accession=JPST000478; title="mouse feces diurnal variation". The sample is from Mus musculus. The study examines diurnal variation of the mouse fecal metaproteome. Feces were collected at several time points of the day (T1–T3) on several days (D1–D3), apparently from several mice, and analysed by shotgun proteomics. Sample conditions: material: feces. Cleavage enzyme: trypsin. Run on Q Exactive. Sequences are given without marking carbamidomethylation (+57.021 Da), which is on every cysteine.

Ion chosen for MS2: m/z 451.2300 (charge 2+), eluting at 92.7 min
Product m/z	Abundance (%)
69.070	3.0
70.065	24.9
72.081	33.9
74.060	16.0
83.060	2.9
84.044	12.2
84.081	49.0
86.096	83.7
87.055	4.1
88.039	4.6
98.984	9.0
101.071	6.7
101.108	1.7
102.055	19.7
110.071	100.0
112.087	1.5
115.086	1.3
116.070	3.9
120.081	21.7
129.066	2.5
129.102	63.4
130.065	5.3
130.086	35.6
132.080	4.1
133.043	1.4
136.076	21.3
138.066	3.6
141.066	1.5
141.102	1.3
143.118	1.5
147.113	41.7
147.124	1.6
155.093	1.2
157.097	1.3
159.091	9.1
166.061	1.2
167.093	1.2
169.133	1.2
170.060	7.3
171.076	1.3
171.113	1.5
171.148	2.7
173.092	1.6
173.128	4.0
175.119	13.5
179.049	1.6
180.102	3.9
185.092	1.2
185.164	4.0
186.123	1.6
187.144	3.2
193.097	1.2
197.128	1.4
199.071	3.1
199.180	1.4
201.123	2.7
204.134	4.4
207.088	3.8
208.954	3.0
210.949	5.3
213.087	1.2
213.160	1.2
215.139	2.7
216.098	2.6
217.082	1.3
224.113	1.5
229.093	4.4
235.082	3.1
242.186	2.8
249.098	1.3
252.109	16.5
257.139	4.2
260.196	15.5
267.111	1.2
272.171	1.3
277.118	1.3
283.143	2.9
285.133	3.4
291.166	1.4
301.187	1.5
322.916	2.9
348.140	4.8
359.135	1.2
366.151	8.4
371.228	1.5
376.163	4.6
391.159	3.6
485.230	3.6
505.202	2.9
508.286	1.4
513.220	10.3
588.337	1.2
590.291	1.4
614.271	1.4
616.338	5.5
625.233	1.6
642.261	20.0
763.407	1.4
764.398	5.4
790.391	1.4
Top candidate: HNNFEIK, fairly confident, 95%
Modifications: none | Share of listed intensity explained: 65% | Cleavages seen: 6 of 6 | From protein: Phospholipase B1, membrane-associated (Plb1, Q3TTY0) | Taxon: Mus musculus | Neutral mass: 900.445 Da | Residues whose order the peaks leave open: none
Labelled peaks: imm(E-H2O) 84.04, imm(K-NH3) 84.08, imm(L/I) 86.10, imm(N) 87.06, imm(K) 101.11, imm(E) 102.06, imm(H) 110.07, imm(F) 120.08, y1-H2O 129.10, y1-NH3 130.09, y1 147.11, a2 224.11, int. NN 229.09, b2-NH3 235.08, y2-H2O 242.19, b2 252.11, y2 260.20, int. FE 277.12, b3-H2O 348.14, b3 366.15, y3-H2O 371.23, int. NNF 376.16, int. NFE 391.16, int. NNFE 505.20, b4 513.22, a5 614.27, b5-NH3 625.23, b5 642.26, y6 764.40